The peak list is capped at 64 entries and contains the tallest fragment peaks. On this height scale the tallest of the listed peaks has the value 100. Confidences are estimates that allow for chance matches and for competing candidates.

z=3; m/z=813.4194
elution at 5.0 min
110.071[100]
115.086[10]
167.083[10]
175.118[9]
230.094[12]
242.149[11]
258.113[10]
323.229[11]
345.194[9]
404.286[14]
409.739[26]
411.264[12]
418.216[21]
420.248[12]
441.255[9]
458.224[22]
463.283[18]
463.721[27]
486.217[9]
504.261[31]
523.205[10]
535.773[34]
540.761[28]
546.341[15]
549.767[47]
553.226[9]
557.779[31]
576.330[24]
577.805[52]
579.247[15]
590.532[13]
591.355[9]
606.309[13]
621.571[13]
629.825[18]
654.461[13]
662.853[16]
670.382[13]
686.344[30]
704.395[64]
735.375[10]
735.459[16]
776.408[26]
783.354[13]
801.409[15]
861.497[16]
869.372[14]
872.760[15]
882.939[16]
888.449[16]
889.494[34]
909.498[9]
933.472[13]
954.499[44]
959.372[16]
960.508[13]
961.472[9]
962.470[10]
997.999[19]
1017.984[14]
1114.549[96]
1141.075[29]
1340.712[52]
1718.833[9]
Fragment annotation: 175.12 -> y1, 888.45 -> y7, 1114.55 -> y9, 557.78 -> y9++, 1340.71 -> y11, 1017.98 -> y17++, 404.29 -> b1, 576.33 -> b3, 704.40 -> b4, 961.47 -> b6, 549.77 -> b7++, 606.31 -> b8++, 662.85 -> b9++, 540.76 -> b7-H2O++, 933.47 -> a6, 458.22 -> internal SEQL, 523.21 -> internal QPC(cam)H, 110.07 -> immonium H, 962.47 -> b6 isotope
Proposed peptide: (tmtpro)-VGDQPC(cam)HLLPEQQSEQLR (99%)
Modified residues: a TMTpro tag on the N-terminus and carbamidomethylation on C6; Theoretical neutral mass: 2437.2344 Da; Precursor error: +0.8 ppm; Explained intensity: 43%; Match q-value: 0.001; Taxon: Homo sapiens; Observed mass: 2437.236 Da; Termini: one end was not made by the enzyme; Residues whose order the peaks leave open: G2-D3, P5-C6, P10-E11, Q12-L17

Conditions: In terms of species, the sample is from Homo sapiens. The peptides result from digestion with trypsin. Fragmentation was carried out by HCD, with Orbitrap Astral as the instrument.